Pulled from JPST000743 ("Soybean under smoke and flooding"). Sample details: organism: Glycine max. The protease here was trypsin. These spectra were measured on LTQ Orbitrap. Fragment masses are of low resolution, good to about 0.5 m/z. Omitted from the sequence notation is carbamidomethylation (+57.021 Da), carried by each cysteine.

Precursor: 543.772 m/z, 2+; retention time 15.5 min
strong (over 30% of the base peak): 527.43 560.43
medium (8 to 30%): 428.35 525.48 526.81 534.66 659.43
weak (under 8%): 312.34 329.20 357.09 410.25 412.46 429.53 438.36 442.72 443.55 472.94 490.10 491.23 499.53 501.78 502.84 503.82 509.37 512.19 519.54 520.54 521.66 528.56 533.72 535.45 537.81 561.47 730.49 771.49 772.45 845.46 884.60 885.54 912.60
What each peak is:
560.43,y4
659.43,y5 +V
730.49,y6 +A
845.46,y7 +D
472.94,y8++ +V
428.35,b5
527.43,b6 +V
912.60,b9 +PQC
509.37,b6-H2O
329.20,a4
534.66,precursor-H2O++
429.53,b5 M+1
528.56,b6 M+1
561.47,y4 M+1
Top hit: AAVDAVPQCR
Certainty: almost certain
Other candidates: -
Modifications: only the fixed ones
Molecular formula: C44H75N15O15S
Calculated monoisotopic mass: 1085.5288 Da
Backbone bonds with an ion: 6 of 9